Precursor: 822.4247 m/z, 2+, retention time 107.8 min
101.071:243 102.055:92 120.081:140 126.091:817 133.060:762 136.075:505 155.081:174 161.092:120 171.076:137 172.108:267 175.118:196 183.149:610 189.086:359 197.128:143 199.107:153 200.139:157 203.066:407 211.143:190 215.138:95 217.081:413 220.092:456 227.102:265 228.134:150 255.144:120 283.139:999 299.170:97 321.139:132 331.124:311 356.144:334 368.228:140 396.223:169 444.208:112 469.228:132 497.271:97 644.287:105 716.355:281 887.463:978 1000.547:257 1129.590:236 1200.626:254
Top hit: SENLAEIPEEILMR (confidence 90%)
Mods: none
Chemical formula: C70H118N18O25S
Calculated monoisotopic mass: 1642.8236 Da
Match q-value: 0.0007
Protein match: BMA-UNC-87, isoform b (Bma-unc-87, A0A5S6PJF5)
Location: 78-91
Organism: Brugia malayi
Precursor neutral mass: 1642.835 Da
Stretches of unproven order: S1-E2, P8-M13
Explained peaks: 175.118 (y1 +R) | 887.463 (y7) | 1000.547 (y8 +I) | 1129.590 (y9 +E) | 1200.626 (y10 +A) | 217.081 (b2 +SE) | 331.124 (b3 +N) | 444.208 (b4 +L) | 644.287 (b6 +AE) | 189.086 (a2) | 299.170 (internal NLA) | 356.144 (internal PEE) | 469.228 (internal EIPE) | 102.055 (imm. E)

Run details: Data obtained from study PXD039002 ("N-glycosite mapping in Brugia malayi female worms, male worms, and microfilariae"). Origin (species): Brugia malayi. Sample conditions: material: microfilariae; time: microfilariae; treatment: PNGase F deglycosylation in 18O water; extract: total tryptic peptides (no enrichment). The digest was prepared with trypsin. Spectra from Q Exactive, fragmentation method HCD.